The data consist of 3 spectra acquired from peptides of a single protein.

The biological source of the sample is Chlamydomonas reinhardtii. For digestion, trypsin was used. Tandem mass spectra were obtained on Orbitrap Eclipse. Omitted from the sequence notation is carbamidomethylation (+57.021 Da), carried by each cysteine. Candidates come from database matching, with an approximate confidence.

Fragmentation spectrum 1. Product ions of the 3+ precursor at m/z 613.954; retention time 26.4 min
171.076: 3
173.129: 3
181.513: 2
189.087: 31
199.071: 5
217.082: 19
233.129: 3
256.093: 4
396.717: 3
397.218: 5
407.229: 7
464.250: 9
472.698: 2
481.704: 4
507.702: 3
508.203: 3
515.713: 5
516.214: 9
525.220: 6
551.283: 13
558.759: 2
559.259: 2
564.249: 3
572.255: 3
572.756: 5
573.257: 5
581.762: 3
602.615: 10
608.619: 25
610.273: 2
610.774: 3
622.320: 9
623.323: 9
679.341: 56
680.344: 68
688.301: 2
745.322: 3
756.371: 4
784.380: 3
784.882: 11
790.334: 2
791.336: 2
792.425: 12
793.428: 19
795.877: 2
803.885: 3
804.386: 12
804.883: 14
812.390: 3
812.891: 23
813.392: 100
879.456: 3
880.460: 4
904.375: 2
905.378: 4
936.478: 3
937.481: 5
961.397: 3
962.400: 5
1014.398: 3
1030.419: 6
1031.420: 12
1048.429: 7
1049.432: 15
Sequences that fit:
  DTGGSRDTNGSLGASGPYK (prob. 99%)
Identified fragments:
a2 189.087
b2-H2O 199.071
b2 217.082
b3-H2O 256.093
y8++ 396.717
y3 407.229
y4 464.250
b11-H2O++ 515.713
y5 551.283
b12-H2O++ 572.255
y6 622.320
y7 679.341
b8 790.334
y8 792.425
y17++ 812.390
y9 879.456
b9 904.375
y10 936.478
b10 961.397
b11-H2O 1030.419
b11 1048.429

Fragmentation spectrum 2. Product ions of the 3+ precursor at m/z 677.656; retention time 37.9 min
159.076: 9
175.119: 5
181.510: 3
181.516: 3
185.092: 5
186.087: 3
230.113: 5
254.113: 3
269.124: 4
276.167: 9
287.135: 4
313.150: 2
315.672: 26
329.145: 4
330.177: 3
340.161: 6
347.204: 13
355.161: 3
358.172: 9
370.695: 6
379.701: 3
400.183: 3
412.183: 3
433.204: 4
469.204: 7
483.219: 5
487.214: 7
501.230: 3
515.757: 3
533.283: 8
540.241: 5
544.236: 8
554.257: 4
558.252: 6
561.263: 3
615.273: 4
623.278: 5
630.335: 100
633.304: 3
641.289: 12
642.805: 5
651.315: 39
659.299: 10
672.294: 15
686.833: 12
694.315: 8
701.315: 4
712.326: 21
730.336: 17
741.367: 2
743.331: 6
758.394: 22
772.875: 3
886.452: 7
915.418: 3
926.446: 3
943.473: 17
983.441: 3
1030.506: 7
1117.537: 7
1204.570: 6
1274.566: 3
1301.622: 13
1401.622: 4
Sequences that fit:
  SAAGAEATAPSSSGQQPWATR (prob. 99%)
Identified fragments:
b2 159.076
y1 175.119
internal-PS 185.092
internal-GQ 186.087
b3 230.113
b4-H2O 269.124
y2 276.167
b4 287.135
y5++ 315.672
internal-AGAE 329.145
y3-NH3 330.177
b5-H2O 340.161
y3 347.204
b5 358.172
y6-H2O++ 370.695
y6++ 379.701
b6-H2O 469.204
b6 487.214
y9++ 515.757
y4 533.283
b7-H2O 540.241
internal-PSSSGQ 544.236
b7 558.252
y5 630.335
b8-H2O 641.289
y12-NH3++ 642.805
y12++ 651.315
b8 659.299
y13++ 686.833
b9-H2O 712.326
b9 730.336
y6-NH3 741.367
y6 758.394
y15++ 772.875
y7 886.452
y8-NH3 926.446
y8 943.473
b12-H2O 983.441
y9 1030.506
y10 1117.537
y11 1204.570
y12 1301.622
b16 1401.622

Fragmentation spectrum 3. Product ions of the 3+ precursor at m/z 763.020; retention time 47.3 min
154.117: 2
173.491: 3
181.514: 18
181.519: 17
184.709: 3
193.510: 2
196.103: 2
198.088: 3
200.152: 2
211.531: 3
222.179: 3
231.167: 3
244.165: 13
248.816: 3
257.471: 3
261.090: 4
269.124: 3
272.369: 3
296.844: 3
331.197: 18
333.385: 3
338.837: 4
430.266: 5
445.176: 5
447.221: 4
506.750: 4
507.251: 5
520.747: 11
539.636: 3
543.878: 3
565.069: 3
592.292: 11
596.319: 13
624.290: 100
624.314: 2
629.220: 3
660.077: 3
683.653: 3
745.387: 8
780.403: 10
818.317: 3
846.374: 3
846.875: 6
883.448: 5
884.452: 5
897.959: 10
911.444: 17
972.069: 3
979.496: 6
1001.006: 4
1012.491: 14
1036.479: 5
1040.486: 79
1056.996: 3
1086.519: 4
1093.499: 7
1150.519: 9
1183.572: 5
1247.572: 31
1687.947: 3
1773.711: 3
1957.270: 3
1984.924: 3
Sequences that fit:
  YRYLPSMEPGGGSM[Oxidation]WEVSPK (prob. 99%)
Identified fragments:
y2 244.165
internal-ME 261.090
internal-PGGG 269.124
y3 331.197
y4 430.266
internal-PSME 445.176
b7-H2O++ 447.221
b8++ 520.747
y12-CH4SO++ 592.292
b4 596.319
y12++ 624.290
y6 745.387
b6 780.403
y16++ 846.374
y16++ 13C 846.875
a7 883.448
a7 13C 884.452
b7 911.444
a8 1012.491
y9 1036.479
b8 1040.486
y11-CH4SO 1086.519
y10 1093.499
y11 1150.519
y12-CH4SO 1183.572
y12 1247.572

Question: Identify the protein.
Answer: Uncharacterized protein (CHLRE_08g375050v5, A8IZF3).

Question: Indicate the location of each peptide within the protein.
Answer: SAAGAEATAPSSSGQQPWATR (58-78), DTGGSRDTNGSLGASGPYK (81-99), YRYLPSMEPGGGSMWEVSPK (160-179).

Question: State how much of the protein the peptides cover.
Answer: Out of 287 residues, 60; that is 21%.